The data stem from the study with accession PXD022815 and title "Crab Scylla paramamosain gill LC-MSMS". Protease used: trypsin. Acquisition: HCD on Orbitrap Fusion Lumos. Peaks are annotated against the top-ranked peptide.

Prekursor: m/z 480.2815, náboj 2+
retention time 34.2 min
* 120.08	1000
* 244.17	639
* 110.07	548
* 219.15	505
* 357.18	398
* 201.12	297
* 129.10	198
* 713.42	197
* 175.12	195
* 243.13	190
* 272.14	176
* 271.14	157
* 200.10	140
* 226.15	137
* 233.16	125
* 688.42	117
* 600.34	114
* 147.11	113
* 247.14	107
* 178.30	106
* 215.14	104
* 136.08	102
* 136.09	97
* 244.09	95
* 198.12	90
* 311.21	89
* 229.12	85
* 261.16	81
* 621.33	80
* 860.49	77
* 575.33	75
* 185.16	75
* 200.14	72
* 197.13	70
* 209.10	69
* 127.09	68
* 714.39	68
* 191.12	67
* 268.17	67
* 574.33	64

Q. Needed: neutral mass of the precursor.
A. (m/z − 1.00728) × 2 = 958.548 Da.

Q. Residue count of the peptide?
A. 8 amino acid residues.

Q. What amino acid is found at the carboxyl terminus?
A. That is lysine (K).

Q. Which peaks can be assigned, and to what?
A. 120.08 immonium F | 129.10 y1-H2O | 147.11 y1 | 219.15 a2 | 226.15 y2-H2O | 244.17 y2 | 247.14 b2 | 357.18 int(LEN) | 600.34 y5 | 713.42 y6 | 860.49 y7

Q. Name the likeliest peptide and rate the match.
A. VFLENLPK (99%)

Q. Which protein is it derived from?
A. RRM domain-containing protein (O3P69_000744, A0AAW0US03), residues 15 to 22.

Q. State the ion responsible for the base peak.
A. mz=120.08; ion=immonium F; description=the immonium ion of phenylalanine

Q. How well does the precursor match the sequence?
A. From the calculated m/z, 480.2817, an error of -0.3 ppm follows.

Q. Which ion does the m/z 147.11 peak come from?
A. What appears at m/z 147.11 is y1, namely the last residue (K), charge 1+.